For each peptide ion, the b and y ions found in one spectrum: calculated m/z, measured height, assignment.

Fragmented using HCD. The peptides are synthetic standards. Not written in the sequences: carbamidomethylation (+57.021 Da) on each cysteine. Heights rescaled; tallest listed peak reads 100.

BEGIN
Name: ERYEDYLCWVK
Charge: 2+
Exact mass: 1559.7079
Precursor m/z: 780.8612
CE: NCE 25
Ion m/z | rel. int. | ion
147.113 | 69 | y1
246.181 | 54 | y2
286.151 | 14 | b2
432.261 | 34 | y3
449.214 | 2 | b3
485.219 | 7 | b7++
565.235 | 21 | b8++
578.257 | 15 | b4
592.291 | 29 | y4
658.274 | 24 | b9++
693.284 | 100 | b5
705.375 | 7 | y5
707.808 | 11 | b10++
716.340 | 96 | y10++
856.347 | 11 | b6
868.439 | 71 | y6
969.431 | 38 | b7
983.466 | 11 | y7
1129.462 | 64 | b8
1275.571 | 11 | y9
1315.541 | 46 | b9
1414.610 | 48 | b10
END

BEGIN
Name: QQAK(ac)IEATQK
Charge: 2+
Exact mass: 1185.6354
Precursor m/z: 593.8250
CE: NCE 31
Ion m/z | rel. int. | ion
147.113 | 19 | y1
257.124 | 15 | b2
275.171 | 14 | y2
328.162 | 43 | b3
376.219 | 25 | y3
430.248 | 10 | y7++
447.256 | 37 | y4
465.766 | 5 | y8++
576.299 | 100 | y5
689.383 | 91 | y6
740.394 | 2 | b6
859.488 | 34 | y7
930.525 | 59 | y8
1040.537 | 2 | b9
END

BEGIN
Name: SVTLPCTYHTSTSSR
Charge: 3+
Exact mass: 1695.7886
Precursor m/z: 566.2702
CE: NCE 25
Ion m/z | rel. int. | ion
187.108 | 11 | b2
288.155 | 8 | b3
537.263 | 1 | y5
600.259 | 3 | y10++
638.310 | 2 | y6
648.786 | 100 | y11++
705.328 | 11 | y12++
755.851 | 50 | y13++
775.369 | 3 | y7
1039.480 | 2 | y9
1296.564 | 3 | y11
END

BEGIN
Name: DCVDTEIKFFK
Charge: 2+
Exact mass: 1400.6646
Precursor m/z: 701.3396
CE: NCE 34
Ion m/z | rel. int. | ion
147.113 | 58 | y1
276.065 | 100 | b2
294.181 | 25 | y2
375.133 | 11 | b3
441.250 | 22 | y3
490.160 | 6 | b4
514.277 | 4 | y8++
563.811 | 5 | y9++
569.345 | 22 | y4
643.826 | 6 | y10++
682.429 | 17 | y5
811.471 | 10 | y6
912.519 | 22 | y7
1027.546 | 56 | y8
1126.614 | 25 | y9
END

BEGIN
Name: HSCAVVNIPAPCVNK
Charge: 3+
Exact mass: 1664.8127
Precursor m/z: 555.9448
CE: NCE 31
Ion m/z | rel. int. | ion
147.113 | 4 | y1
225.098 | 4 | b2
261.156 | 3 | y2
278.121 | 7 | b5++
309.157 | 9 | y5++
327.655 | 5 | b6++
360.224 | 3 | y3
384.677 | 3 | b7++
385.129 | 2 | b3
393.202 | 24 | y7++
441.219 | 4 | b8++
456.166 | 13 | b4
520.255 | 3 | y4
555.234 | 46 | b5
617.308 | 64 | y5
654.303 | 26 | b6
688.345 | 10 | y6
768.346 | 75 | b7
785.397 | 100 | y7
881.430 | 12 | b8
898.482 | 2 | y8
1012.524 | 2 | y9
END

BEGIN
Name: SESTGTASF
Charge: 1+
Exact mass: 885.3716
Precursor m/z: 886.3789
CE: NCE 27
Ion m/z | rel. int. | ion
166.086 | 5 | y1
217.082 | 44 | b2
253.118 | 53 | y2
304.114 | 22 | b3
324.155 | 15 | y3
405.162 | 9 | b4
425.203 | 20 | y4
462.183 | 22 | b5
482.225 | 25 | y5
563.231 | 58 | b6
583.272 | 44 | y6
634.268 | 100 | b7
670.304 | 60 | y7
721.300 | 53 | b8
END

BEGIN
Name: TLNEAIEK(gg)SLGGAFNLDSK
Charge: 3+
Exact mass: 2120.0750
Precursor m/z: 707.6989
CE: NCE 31
Ion m/z | rel. int. | ion
147.113 | 6 | y1
215.139 | 38 | b2
234.145 | 16 | y2
329.182 | 9 | b3
349.172 | 15 | y3
458.225 | 7 | b4
462.256 | 9 | y4
529.262 | 10 | b5
576.299 | 17 | y5
642.346 | 7 | b6
675.854 | 10 | y12++
723.367 | 21 | y6
740.376 | 13 | y13++
771.388 | 5 | b7
794.404 | 9 | y7
796.918 | 10 | y14++
832.436 | 12 | y15++
851.426 | 26 | y8
896.957 | 9 | y16++
908.447 | 100 | y9
953.979 | 21 | y17++
1021.531 | 20 | y10
1108.563 | 26 | y11
1350.701 | 5 | y12
1479.744 | 6 | y13
1592.828 | 2 | y14
END

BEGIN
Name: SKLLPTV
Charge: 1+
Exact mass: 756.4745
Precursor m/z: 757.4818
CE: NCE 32
Ion m/z | rel. int. | ion
216.134 | 31 | b2
219.134 | 14 | y2
316.187 | 100 | y3
329.218 | 52 | b3
429.271 | 24 | y4
442.302 | 97 | b4
539.355 | 4 | b5
640.403 | 4 | b6
END

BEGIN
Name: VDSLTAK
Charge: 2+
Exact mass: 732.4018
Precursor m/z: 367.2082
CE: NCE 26
Ion m/z | rel. int. | ion
147.113 | 5 | y1
215.103 | 20 | b2
218.150 | 8 | y2
302.135 | 2 | b3
319.198 | 14 | y3
432.282 | 4 | y4
519.314 | 60 | y5
634.341 | 100 | y6
END

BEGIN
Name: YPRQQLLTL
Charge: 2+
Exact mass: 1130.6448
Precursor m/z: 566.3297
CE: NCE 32
Ion m/z | rel. int. | ion
132.102 | 18 | y1
233.150 | 85 | y2
261.123 | 1 | b2
337.174 | 38 | b5++
346.234 | 2 | y3
393.716 | 26 | b6++
417.224 | 5 | b3
450.259 | 4 | b7++
500.782 | 7 | b8++
545.283 | 6 | b4
673.342 | 57 | b5
786.426 | 100 | b6
899.510 | 92 | b7
968.589 | 9 | y8
1000.557 | 13 | b8
END

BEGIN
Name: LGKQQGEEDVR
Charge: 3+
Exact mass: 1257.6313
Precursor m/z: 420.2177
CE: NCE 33
Ion m/z | rel. int. | ion
171.113 | 3 | b2
175.119 | 16 | y1
195.111 | 2 | y3++
274.187 | 100 | y2
371.198 | 1 | b7++
389.214 | 11 | y3
427.266 | 3 | b4
480.723 | 2 | y8++
518.257 | 18 | y4
544.770 | 4 | y9++
573.281 | 17 | y10++
647.299 | 7 | y5
704.321 | 28 | y6
832.380 | 16 | y7
960.438 | 13 | y8
END

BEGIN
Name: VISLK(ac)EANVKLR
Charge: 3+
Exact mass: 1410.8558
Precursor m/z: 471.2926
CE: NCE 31
Ion m/z | rel. int. | ion
175.119 | 13 | y1
213.160 | 24 | b2
288.203 | 11 | y2
300.192 | 4 | b3
350.727 | 3 | y6++
415.248 | 3 | y7++
416.298 | 18 | y3
500.301 | 92 | y8++
515.366 | 9 | y4
556.843 | 28 | y9++
600.359 | 100 | y10++
629.409 | 21 | y5
656.901 | 10 | y11++
700.446 | 53 | y6
829.489 | 88 | y7
999.595 | 48 | y8
1112.679 | 1 | y9
END

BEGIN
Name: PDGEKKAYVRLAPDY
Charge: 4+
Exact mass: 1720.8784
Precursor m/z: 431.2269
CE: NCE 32
Ion m/z | rel. int. | ion
182.081 | 93 | y1
213.087 | 50 | b2
270.108 | 6 | b3
297.108 | 7 | y2
297.152 | 2 | b8+++
328.174 | 16 | b6++
363.693 | 10 | b7++
382.208 | 10 | b10+++
394.161 | 3 | y3
399.151 | 16 | b4
419.903 | 10 | b11+++
443.582 | 100 | b12+++
445.224 | 4 | b8++
475.933 | 7 | b13+++
514.275 | 47 | b14+++
527.246 | 5 | b5
572.809 | 7 | b10++
629.351 | 11 | b11++
655.341 | 2 | b6
664.870 | 56 | b12++
713.396 | 3 | b13++
END